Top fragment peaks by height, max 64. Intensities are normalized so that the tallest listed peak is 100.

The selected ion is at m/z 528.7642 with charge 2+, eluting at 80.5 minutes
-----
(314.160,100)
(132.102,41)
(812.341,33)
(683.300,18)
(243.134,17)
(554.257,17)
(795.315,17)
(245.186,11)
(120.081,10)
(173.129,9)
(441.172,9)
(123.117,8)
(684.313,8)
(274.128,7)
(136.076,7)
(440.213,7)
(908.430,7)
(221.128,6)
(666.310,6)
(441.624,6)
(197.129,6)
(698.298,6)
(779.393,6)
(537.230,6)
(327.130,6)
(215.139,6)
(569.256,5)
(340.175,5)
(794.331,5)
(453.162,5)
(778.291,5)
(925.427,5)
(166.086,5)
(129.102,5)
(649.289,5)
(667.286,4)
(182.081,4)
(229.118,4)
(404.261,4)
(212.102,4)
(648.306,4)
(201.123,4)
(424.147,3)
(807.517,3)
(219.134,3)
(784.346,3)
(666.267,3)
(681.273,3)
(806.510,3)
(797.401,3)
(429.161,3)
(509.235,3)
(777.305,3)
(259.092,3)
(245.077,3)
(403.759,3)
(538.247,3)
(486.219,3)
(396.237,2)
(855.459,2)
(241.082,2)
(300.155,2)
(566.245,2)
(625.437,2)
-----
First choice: NPDNLEELL
Assignment confidence: very strong, 99%
PTMs: none
Formula: C45H73N11O18
Calculated mass: 1055.5135 Da
Explained intensity: 39%
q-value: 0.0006
Source protein: Kinesin-associated protein 3 (KIFAP3, Q92845)
Organism: Homo sapiens
Residues the ladder does not order: N1-P2
Explained peaks: 132.102 [y1]; 212.102 [b2]; 245.186 [y2]; 327.130 [b3]; 424.147 [b4-NH3]; 440.213 [int PDNL]; 441.172 [b4]; 486.219 [int NLEE]; 537.230 [b5-NH3]; 554.257 [b5]; 569.256 [int PDNLE]; 666.267 [b6-NH3]; 683.300 [b6]; 698.298 [int PDNLEE]; 784.346 [a7]; 794.331 [b7-H2O]; 795.315 [b7-NH3]; 812.341 [b7]; 925.427 [b8]

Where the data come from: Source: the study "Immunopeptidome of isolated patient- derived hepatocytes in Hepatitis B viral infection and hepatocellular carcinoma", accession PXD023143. This one is from Homo sapiens. Experimental condition: extract: HLA-I bound peptides (immunoprecipitation). Protease: none. Note that the data were acquired on Orbitrap Fusion Lumos with HCD fragmentation.